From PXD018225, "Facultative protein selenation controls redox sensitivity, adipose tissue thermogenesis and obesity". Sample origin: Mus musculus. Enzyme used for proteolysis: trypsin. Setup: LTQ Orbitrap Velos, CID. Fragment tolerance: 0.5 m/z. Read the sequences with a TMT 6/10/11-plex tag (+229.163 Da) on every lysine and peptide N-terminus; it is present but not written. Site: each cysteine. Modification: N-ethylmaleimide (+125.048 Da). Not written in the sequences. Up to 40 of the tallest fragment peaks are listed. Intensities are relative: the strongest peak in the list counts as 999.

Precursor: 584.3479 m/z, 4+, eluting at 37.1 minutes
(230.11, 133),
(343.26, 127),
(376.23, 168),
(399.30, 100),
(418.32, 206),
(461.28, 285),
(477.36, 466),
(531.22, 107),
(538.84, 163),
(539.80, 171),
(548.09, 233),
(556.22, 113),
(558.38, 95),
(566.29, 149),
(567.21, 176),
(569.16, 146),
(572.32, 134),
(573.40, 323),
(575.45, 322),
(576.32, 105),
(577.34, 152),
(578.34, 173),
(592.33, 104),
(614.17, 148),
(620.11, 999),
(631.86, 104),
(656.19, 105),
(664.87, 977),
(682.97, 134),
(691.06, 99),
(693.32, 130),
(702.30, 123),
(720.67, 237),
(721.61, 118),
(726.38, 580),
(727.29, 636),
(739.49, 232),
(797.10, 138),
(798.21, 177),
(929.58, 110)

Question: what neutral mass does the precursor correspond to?
2333.362 Da. Working: subtract the proton mass 1.00728 from the m/z, then multiply by 4.

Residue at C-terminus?
Lysine, written K.

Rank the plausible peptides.
IPKPSRDELFTDTK
Match confidence: 99%

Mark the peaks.
343.26 = b1, 376.23 = y1, 399.30 = b3²⁺, 477.36 = y2, 592.33 = y3, 620.11 = b12³⁺, 664.87 = y13³⁺, 693.32 = y4, 929.58 = b12²⁺